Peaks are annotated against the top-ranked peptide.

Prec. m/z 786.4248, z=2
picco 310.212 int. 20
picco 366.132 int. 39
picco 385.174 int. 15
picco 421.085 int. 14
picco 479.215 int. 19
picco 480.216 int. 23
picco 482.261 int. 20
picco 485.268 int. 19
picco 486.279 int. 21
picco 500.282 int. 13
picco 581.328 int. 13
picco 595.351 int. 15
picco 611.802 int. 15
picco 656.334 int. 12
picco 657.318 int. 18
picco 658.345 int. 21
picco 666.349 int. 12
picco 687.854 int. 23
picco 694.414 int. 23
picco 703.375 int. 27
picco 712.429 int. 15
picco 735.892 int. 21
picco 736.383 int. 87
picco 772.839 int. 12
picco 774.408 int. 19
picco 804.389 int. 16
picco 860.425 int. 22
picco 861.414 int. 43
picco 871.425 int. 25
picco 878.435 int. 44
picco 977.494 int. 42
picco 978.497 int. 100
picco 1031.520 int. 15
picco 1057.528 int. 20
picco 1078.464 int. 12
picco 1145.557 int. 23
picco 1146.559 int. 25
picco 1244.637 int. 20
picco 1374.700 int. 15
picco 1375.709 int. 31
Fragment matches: y8 (878.435), y9 (977.494), y11 (1145.557), y12 (1244.637), b6 (595.351), b7 (694.414), y4-NH3 (485.268), y6-H2O (656.334), y6-NH3 (657.318), y7-NH3 (804.389), y8-H2O (860.425), y8-NH3 (861.414), y10-NH3 (1031.520), b3-H2O (310.212), y11 13C (1146.559)
Suggested sequence: LTIVD[Dehydrated]AVGFGDQINK
Confidence in the match: 35%
Next best: other (confidence 65%)
Neutral mass: 1570.835 Da

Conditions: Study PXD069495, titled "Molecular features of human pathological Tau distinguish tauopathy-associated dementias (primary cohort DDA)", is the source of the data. The sample derives from Homo sapiens. Experimental condition: material: cerebral cortex; clinical group: chronic traumatic encephalopathy; extract: sarkosyl-insoluble fraction. The protease used was trypsin. Data were collected on timsTOF Pro.